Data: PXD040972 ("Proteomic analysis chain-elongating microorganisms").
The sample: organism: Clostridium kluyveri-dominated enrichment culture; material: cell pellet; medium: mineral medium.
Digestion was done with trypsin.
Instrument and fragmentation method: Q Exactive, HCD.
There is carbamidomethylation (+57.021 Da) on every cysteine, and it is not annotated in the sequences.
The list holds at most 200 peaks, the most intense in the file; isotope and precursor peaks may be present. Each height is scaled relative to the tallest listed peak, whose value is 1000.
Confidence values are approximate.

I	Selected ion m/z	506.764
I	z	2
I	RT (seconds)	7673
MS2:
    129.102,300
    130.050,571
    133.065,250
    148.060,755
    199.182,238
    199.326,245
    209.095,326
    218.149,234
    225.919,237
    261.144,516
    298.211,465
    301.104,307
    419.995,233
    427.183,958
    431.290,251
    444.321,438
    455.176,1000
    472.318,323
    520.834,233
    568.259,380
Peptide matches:
1. [Gln->pyro-Glu]-QDDILAIIE | almost certain
Share of listed intensity explained: 56%; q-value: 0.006; Residues whose order the peaks leave open: Q1-I4, A6-I7
Annotated peaks:
148.060,y1
261.144,y2
455.176,b4
568.259,b5
130.050,y1-18
427.183,a4
298.211,internal ILA